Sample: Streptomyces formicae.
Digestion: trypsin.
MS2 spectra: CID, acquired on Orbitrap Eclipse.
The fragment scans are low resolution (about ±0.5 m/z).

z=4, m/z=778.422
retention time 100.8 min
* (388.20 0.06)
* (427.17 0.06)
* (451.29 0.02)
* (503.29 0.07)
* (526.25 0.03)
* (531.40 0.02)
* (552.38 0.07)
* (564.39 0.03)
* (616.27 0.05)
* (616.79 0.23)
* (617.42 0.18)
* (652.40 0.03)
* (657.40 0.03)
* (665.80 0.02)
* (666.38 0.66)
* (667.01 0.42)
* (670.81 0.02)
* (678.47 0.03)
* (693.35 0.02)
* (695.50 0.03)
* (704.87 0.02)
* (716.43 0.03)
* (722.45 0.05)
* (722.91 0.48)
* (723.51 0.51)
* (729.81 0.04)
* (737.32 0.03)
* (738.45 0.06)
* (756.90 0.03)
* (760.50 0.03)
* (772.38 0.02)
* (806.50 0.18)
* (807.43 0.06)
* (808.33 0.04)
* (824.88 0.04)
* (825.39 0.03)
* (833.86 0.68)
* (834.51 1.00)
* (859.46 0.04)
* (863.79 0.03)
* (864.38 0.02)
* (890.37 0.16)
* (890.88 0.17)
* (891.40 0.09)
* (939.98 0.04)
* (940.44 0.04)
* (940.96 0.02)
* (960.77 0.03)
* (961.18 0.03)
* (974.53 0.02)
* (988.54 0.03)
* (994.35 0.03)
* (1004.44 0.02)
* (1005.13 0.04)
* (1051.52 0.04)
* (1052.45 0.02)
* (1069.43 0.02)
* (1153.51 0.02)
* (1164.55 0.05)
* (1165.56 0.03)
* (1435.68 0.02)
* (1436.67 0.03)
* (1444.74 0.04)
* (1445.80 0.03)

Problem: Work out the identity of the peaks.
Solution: 388.20 y4; 531.40 b2; 616.27 y6; 616.79 b8^2; 666.38 b9^2; 678.47 b3; 722.91 b10^2; 756.90 y16^2; 772.38 y8; 806.50 b4; 807.43 b4 isotope; 833.86 y18^2; 859.46 y9; 890.88 y19^2; 939.98 y20^2; 974.53 b6; 988.54 y10; 1444.74 b10; 1445.80 b10 isotope

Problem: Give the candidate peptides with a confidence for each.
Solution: [+304.2071]-LIFQPAEEVLPGGAPDAIESGVLDGVGR (secure)